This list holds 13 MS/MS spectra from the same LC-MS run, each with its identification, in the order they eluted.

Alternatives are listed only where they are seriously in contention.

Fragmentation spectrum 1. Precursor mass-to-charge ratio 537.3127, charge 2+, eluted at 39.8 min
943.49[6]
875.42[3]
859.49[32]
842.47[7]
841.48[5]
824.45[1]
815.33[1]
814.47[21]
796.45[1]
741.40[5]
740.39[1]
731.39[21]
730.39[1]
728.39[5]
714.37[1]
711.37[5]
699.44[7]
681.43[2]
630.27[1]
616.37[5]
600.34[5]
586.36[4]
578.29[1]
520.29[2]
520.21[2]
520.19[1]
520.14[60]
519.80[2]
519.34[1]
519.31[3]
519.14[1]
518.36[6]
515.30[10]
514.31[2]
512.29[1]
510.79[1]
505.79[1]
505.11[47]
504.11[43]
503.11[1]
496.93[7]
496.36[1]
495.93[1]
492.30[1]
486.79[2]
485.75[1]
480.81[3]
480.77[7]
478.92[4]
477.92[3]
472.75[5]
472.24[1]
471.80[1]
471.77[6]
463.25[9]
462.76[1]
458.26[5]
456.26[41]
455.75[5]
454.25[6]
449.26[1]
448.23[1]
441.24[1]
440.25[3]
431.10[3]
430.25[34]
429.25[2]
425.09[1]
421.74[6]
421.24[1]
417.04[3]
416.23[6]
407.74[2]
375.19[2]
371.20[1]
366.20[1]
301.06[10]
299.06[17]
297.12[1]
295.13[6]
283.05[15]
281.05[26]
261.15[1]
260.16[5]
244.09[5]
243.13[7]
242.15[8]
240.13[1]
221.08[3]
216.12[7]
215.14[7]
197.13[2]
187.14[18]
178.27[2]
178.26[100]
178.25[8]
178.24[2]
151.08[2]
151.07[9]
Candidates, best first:
1. TLKDKIDQL: confident
Modified residues: none; Elemental formula: C47H84N12O16; Bond coverage: 8 of 8; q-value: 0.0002; Order not shown by the fragments: none
Fragment matches: a2 (187.14), b2-H2O (197.13), b2 (215.14), y2-H2O (242.15), y2-NH3 (243.13), y2 (260.16), y6²⁺ (366.20), y3 (375.19), b7²⁺ (407.74), y7-H2O²⁺ (421.24), y7-NH3²⁺ (421.74), y7²⁺ (430.25), b4-H2O (440.25), b4-NH3 (441.24), b4 (458.26), b8-H2O²⁺ (462.76), b8-NH3²⁺ (463.25), b8²⁺ (471.77), internal-DKID (472.24), y8²⁺ (486.79), b5 (586.36), y5 (616.37), b6-H2O (681.43), b6 (699.44), y6-NH3 (714.37), y6 (731.39), b7-H2O (796.45), b7 (814.47), y7-H2O (841.48), y7-NH3 (842.47), y7 (859.49)

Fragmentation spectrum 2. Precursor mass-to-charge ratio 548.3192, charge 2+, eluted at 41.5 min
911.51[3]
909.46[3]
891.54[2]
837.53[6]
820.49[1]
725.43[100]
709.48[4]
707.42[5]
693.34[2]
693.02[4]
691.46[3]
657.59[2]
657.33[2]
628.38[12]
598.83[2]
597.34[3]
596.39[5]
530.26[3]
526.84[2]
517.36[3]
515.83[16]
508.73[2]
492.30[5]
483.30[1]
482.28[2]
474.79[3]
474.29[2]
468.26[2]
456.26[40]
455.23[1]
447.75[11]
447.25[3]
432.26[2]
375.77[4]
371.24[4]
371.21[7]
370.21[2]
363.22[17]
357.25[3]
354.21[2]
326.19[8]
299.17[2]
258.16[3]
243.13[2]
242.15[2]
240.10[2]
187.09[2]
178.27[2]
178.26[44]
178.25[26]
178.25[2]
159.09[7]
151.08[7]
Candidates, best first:
1. ALWPPVREK: confident
Modified residues: none; Elemental formula: C52H82N14O12; Bond coverage: 4 of 8; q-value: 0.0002; Order not shown by the fragments: A1-L2, P5-V6, R7-K9
Fragment matches: immonium W (159.09), y6-H2O²⁺ (354.21), y6²⁺ (363.22), b3 (371.21), y3 (432.26), y7-H2O²⁺ (447.25), y7-NH3²⁺ (447.75), y7²⁺ (456.26), b4 (468.26), internal-PVRE (482.28), y5 (628.38), y6-H2O (707.42), y6 (725.43), y7 (911.51)
Apparently also in the isolation window: TRIPKIQQL [z=2] - b2 (258.16), b3 (371.24), b5 (596.39), b6 (709.48), b7 (837.53)

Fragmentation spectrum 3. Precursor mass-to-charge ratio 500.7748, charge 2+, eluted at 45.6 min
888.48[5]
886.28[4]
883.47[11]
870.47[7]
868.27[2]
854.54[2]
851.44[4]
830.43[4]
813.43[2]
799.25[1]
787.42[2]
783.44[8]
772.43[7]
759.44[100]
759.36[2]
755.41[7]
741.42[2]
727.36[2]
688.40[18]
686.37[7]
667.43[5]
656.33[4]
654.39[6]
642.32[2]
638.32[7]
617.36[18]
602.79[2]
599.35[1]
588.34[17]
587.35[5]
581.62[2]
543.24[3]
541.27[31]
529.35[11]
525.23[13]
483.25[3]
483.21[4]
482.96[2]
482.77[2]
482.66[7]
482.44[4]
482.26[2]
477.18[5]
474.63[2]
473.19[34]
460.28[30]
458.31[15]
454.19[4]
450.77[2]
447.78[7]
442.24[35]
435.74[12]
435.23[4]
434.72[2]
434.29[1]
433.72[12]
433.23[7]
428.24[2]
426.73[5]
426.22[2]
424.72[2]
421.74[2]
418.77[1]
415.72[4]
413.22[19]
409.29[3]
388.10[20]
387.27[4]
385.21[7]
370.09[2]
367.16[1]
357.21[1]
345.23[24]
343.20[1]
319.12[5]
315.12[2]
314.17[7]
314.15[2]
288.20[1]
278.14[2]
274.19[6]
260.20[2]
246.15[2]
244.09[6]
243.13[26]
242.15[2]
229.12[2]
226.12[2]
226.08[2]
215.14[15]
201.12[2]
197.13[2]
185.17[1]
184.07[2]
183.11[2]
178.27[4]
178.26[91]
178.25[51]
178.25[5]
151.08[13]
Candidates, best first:
1. GQQVQTLQV: fairly confident
Modified residues: none; Elemental formula: C42H73N13O15; Bond coverage: 6 of 8; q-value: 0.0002; Order not shown by the fragments: G1-Q3
Fragment matches: y2-NH3 (229.12), y2 (246.15), b3 (314.15), b4 (413.22), y4 (460.28), b5 (541.27), y5 (588.34), b6 (642.32), b7 (755.41), b8 (883.47)
Apparently also in the isolation window: IEAALRESL [z=2] - b2 (243.13), b3 (314.17), b4 (385.21), y5 (617.36), b6 (654.39), y6 (688.40), y7 (759.44), b7 (783.44), b8 (870.47), y8 (888.48)

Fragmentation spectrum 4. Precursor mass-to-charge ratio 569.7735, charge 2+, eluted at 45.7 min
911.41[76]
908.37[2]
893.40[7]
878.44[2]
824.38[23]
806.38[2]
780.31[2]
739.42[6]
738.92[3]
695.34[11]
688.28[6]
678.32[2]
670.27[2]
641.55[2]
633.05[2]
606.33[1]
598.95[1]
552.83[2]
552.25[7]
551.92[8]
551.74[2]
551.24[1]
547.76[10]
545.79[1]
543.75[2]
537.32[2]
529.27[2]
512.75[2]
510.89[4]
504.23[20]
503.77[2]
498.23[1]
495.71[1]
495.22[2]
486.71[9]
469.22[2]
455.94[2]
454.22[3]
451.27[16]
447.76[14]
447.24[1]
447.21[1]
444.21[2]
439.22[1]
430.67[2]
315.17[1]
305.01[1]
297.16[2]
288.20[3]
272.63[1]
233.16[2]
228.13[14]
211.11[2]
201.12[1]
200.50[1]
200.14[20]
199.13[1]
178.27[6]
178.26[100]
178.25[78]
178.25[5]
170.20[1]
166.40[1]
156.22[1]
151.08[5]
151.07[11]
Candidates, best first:
1. NLSEEDYRL: confident
Modified residues: none; Elemental formula: C48H75N13O19; Bond coverage: 7 of 8; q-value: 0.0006; Order not shown by the fragments: E5-D6
Fragment matches: a2 (200.14), internal-LS (201.12), b2-NH3 (211.11), b2 (228.13), y2 (288.20), b3-H2O (297.16), b3 (315.17), b4 (444.21), y7-H2O²⁺ (447.21), y3 (451.27), b8-H2O²⁺ (495.22), b8-NH3²⁺ (495.71), b8²⁺ (504.23), y8²⁺ (512.75), b6-H2O (670.27), b6 (688.28), y5 (695.34), y6-H2O (806.38), y6 (824.38), y7-H2O (893.40), y7 (911.41)

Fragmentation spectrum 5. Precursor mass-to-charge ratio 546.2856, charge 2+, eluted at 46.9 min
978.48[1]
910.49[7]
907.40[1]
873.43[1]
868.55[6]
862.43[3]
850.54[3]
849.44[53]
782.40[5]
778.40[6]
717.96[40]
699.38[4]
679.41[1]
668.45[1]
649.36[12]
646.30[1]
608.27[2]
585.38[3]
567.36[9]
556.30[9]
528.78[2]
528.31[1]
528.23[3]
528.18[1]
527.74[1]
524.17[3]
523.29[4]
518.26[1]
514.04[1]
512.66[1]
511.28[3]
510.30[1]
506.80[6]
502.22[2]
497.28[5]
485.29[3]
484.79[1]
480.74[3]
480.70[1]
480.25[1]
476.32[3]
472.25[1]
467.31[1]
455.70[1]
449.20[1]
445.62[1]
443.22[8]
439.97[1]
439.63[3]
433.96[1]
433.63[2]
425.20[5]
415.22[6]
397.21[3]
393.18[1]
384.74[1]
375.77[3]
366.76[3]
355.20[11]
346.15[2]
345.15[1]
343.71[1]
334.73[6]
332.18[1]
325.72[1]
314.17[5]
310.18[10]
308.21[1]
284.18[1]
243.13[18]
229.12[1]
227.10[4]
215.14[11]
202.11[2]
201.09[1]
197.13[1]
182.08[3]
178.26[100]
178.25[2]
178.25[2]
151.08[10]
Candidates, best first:
1. LEAELPEKY: confident
Modified residues: none; Elemental formula: C50H78N10O17; Bond coverage: 7 of 8; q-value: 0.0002; Order not shown by the fragments: P6-E7
Fragment matches: y1 (182.08), a2 (215.14), b2 (243.13), y2 (310.18), b3 (314.17), internal-PEK (355.20), a4 (415.22), b4-H2O (425.20), b4 (443.22), y8-H2O²⁺ (480.74), y4-H2O (518.26), a5 (528.31), b5 (556.30), y5 (649.36), y6 (778.40), b7 (782.40), y7 (849.44), b8 (910.49), y8 (978.48)

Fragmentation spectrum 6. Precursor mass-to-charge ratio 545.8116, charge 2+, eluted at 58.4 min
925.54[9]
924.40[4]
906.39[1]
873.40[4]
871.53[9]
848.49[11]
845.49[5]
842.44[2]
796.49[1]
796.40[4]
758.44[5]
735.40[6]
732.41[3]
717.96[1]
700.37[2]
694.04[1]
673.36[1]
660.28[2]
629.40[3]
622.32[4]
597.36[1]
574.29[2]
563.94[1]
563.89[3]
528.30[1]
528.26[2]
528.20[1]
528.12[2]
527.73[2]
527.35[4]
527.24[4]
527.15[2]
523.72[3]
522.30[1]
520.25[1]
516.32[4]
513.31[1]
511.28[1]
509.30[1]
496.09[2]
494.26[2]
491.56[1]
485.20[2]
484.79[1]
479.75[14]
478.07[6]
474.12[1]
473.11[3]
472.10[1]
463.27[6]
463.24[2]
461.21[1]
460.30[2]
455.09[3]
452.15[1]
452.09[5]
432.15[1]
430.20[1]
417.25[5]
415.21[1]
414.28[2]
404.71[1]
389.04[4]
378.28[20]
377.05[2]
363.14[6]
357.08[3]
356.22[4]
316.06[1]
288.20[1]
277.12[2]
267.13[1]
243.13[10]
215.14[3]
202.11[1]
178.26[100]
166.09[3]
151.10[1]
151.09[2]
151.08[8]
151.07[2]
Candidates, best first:
1. IEILQKAEF: confident
Modified residues: none; Elemental formula: C51H83N11O15; Bond coverage: 6 of 8; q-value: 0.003; Order not shown by the fragments: I1-E2, K6-A7
Fragment matches: y1 (166.09), a2 (215.14), b2 (243.13), y2-H2O (277.12), b3 (356.22), b8²⁺ (463.27), y4 (494.26), b5 (597.36), y5 (622.32), y6 (735.40), b7 (796.49), y7 (848.49), b8 (925.54)
Apparently also in the isolation window: AM(+15.99)IELVERL [z=2] - y2 (288.20), y3 (417.25), b4 (461.21), y4 (516.32), b5 (574.29), y5 (629.40), b6 (673.36), y6 (758.44), y7 (871.53)

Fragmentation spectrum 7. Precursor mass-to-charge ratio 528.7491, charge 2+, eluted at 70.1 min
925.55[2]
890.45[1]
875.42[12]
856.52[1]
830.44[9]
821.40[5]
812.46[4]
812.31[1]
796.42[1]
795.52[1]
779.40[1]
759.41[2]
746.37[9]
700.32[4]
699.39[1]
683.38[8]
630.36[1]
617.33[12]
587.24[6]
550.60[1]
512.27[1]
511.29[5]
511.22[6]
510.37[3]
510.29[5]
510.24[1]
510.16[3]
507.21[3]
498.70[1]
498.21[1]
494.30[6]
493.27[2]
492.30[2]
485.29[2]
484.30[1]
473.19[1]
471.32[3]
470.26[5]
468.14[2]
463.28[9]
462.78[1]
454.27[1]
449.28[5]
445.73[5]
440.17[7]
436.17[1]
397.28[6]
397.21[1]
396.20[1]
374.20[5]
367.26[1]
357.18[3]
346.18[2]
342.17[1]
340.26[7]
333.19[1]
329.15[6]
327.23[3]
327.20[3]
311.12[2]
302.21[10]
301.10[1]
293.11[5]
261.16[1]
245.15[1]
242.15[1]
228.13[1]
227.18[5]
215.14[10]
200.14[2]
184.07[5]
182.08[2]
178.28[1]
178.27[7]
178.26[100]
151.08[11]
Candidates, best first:
1. NEILFEEY: confident
Modified residues: none; Elemental formula: C49H69N9O17; Bond coverage: 5 of 7; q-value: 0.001; Order not shown by the fragments: N1-I3
Fragment matches: y1 (182.08), y2-H2O (293.11), y2 (311.12), b3 (357.18), y3 (440.17), b4 (470.26), y4 (587.24), b5 (617.33), y5 (700.32), b6 (746.37), b7 (875.42)

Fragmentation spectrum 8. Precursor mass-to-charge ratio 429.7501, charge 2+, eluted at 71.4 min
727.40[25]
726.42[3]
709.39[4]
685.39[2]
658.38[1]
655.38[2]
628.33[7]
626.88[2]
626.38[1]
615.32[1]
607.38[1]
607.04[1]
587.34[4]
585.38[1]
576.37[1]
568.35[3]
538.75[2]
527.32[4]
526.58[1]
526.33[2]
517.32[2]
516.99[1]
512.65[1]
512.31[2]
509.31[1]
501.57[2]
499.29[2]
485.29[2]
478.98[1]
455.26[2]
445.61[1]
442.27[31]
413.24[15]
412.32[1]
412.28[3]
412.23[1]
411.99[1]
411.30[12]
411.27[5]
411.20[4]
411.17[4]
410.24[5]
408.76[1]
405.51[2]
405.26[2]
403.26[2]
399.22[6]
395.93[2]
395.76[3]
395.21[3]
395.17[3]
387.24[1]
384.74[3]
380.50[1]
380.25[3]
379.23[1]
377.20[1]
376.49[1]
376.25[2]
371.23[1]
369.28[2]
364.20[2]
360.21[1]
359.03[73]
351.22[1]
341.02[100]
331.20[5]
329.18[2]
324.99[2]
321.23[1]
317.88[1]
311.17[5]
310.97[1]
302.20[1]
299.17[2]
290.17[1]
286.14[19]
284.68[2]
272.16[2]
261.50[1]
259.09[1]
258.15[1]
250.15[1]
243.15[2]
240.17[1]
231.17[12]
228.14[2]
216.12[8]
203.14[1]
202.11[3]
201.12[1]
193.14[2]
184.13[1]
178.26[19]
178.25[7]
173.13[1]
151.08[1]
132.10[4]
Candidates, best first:
1. SLAGIGEVL: fairly confident
Modified residues: none; Elemental formula: C38H67N9O13; Bond coverage: 7 of 8; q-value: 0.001; Order not shown by the fragments: S1-L2
Fragment matches: y1 (132.10), a2 (173.13), b2 (201.12), internal-GIG (228.14), y2 (231.17), b3 (272.16), internal-GEV (286.14), internal-AGIG (299.17), b4-H2O (311.17), b4 (329.18), y3 (360.21), y4-H2O (399.22), b5 (442.27), b6 (499.29), y5-H2O (512.31), y6 (587.34), b7 (628.33), y7 (658.38), b8-H2O (709.39), b8 (727.40)

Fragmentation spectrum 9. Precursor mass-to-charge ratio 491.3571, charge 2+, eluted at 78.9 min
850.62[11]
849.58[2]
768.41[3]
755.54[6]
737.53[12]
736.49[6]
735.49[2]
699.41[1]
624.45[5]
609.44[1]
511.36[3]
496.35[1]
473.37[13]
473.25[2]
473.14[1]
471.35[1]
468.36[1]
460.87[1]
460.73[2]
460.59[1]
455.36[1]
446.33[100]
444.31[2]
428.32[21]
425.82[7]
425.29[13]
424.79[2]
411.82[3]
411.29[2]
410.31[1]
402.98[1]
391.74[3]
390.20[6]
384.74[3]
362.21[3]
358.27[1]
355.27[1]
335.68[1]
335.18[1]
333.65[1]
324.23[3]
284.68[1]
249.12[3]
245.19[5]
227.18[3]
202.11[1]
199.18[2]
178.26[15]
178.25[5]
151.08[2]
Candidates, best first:
1. ILKGVILLI: confident
Modified residues: none; Elemental formula: C49H92N10O10; Bond coverage: 6 of 8; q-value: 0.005; Order not shown by the fragments: G4-V5
Fragment matches: a2 (199.18), b2 (227.18), y2 (245.19), b3 (355.27), y3 (358.27), b8²⁺ (425.82), y4 (471.35), b5 (511.36), b6 (624.45), b7 (737.53), y7 (755.54), b8 (850.62)

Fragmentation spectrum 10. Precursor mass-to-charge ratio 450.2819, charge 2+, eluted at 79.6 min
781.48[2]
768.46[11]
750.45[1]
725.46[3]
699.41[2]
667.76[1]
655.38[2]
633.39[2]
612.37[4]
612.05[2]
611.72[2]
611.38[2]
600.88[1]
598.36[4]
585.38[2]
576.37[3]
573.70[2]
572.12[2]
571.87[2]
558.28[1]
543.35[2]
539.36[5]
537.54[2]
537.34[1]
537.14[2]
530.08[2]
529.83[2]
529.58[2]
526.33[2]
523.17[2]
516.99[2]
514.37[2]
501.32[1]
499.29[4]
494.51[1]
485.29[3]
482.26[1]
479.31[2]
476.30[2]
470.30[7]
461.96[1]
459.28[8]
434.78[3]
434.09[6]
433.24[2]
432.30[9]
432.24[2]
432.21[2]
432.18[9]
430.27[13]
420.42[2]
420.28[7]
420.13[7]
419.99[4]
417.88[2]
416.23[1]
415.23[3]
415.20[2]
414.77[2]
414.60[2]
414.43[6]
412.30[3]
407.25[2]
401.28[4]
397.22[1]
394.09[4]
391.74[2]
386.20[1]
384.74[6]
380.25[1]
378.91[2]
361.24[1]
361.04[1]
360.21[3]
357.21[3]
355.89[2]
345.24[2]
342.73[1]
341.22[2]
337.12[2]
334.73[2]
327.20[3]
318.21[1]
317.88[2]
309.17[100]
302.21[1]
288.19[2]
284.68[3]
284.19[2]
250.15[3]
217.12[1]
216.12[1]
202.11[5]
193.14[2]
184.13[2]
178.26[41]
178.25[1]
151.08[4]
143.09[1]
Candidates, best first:
1. TLAAIQGLL: fairly confident
Modified residues: none; Elemental formula: C41H74N10O12; Bond coverage: 5 of 8; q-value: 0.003; Order not shown by the fragments: T1-A4
Fragment matches: y3 (302.21), b4 (357.21), y4 (430.27), b5 (470.30), y5-NH3 (526.33), y5 (543.35), b6 (598.36), b7 (655.38), b8-H2O (750.45), b8 (768.46), y8-NH3 (781.48)

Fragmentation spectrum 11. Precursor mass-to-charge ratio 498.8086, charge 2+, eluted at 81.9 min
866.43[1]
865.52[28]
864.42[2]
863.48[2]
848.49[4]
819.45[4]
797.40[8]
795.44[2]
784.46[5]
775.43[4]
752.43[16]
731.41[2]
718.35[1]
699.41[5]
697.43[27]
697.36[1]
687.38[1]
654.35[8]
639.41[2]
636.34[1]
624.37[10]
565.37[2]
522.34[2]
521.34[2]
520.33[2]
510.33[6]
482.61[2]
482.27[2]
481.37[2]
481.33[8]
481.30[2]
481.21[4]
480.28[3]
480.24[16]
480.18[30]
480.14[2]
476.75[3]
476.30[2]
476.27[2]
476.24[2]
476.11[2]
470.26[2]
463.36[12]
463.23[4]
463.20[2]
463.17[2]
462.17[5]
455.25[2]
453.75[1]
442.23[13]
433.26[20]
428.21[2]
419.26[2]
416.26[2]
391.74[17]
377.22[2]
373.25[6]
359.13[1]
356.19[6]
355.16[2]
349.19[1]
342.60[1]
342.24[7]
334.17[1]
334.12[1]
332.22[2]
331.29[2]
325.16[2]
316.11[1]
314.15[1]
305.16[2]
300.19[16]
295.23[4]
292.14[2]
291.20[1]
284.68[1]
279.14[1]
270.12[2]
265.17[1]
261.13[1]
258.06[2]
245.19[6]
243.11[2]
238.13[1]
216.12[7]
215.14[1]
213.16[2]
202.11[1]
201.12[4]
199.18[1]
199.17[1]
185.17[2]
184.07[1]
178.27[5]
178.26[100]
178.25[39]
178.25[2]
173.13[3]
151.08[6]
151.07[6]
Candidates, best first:
1. VISPLNQLL: confident
Modified residues: none; Elemental formula: C46H81N11O13; Bond coverage: 6 of 8; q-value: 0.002; Order not shown by the fragments: V1-I2, P4-L5
Fragment matches: a2 (185.17), b2 (213.16), y2 (245.19), b3 (300.19), internal-LNQ (356.19), y3 (373.25), y4-NH3 (470.26), b5 (510.33), b6 (624.37), y6 (697.43), b7 (752.43), y7 (784.46), b8-NH3 (848.49), b8 (865.52)

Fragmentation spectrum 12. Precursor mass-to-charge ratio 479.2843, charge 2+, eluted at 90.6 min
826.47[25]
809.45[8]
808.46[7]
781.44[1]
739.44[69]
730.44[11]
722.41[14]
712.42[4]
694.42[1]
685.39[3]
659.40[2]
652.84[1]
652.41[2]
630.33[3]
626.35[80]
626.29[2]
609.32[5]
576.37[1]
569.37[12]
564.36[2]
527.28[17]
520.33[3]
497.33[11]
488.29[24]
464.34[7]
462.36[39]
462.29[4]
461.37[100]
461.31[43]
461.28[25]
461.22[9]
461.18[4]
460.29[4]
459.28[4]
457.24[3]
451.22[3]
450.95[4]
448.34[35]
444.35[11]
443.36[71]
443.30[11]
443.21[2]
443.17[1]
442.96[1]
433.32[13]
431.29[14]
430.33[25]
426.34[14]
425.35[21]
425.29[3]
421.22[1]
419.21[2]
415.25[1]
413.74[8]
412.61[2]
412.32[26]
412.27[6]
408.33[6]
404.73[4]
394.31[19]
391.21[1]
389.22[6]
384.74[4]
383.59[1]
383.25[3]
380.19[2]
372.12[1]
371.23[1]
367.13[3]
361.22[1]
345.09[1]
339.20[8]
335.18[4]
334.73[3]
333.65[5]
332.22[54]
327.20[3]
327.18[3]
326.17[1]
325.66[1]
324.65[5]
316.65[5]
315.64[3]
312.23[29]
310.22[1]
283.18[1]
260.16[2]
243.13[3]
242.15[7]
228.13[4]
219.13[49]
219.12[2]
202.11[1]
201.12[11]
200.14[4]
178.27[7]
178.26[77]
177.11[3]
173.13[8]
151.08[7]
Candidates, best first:
1. NLADLVISI: confident
Modified residues: none; Elemental formula: C43H76N10O14; Bond coverage: 6 of 8; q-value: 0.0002; Order not shown by the fragments: N1-L2, D4-L5
Fragment matches: a2 (200.14), y2-H2O (201.12), y2 (219.13), b2 (228.13), y3 (332.22), y4 (431.29), b5 (527.28), b6-NH3 (609.32), b6 (626.35), y6 (659.40), y7-H2O (712.42), b7-NH3 (722.41), y7 (730.44), b7 (739.44), b8-H2O (808.46), b8-NH3 (809.45), b8 (826.47)

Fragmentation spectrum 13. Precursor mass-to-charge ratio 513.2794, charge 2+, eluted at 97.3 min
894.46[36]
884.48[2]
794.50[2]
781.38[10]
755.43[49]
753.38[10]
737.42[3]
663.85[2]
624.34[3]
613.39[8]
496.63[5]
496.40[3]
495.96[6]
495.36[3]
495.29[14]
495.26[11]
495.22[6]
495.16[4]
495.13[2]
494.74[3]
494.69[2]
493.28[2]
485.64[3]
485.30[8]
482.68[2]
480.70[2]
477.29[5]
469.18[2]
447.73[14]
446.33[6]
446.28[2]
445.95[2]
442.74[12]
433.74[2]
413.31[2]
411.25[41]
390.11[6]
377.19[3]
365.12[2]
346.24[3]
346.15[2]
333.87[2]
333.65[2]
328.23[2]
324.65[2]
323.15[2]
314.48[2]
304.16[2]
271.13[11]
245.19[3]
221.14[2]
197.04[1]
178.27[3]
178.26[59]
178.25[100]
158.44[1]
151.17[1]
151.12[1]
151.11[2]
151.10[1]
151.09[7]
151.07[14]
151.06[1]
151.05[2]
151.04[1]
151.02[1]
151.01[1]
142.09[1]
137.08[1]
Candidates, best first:
1. (+42.01)-VEPGQDLLL: confident
Modified residues: acetylation on the N-terminus; Elemental formula: C46H76N10O16; Bond coverage: 4 of 8; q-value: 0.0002; Order not shown by the fragments: P3-L7
Fragment matches: b1 (142.09), y2 (245.19), b2 (271.13), internal-PGQDLL (624.34), y7-H2O (737.42), a7 (753.38), y7 (755.43), b7 (781.38), y8 (884.48), b8 (894.46)

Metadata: Sample organism: Homo sapiens. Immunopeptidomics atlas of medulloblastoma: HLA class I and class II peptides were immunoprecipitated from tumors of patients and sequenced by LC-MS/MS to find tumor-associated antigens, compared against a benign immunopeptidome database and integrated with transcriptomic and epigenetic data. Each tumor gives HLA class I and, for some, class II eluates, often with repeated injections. The sample: material: brain tumor tissue; clinical group: medulloblastoma; extract: HLA class I immunoprecipitation (W6/32). Digestion enzyme: none used. Instrument: Orbitrap Fusion Lumos; fragmentation: CID.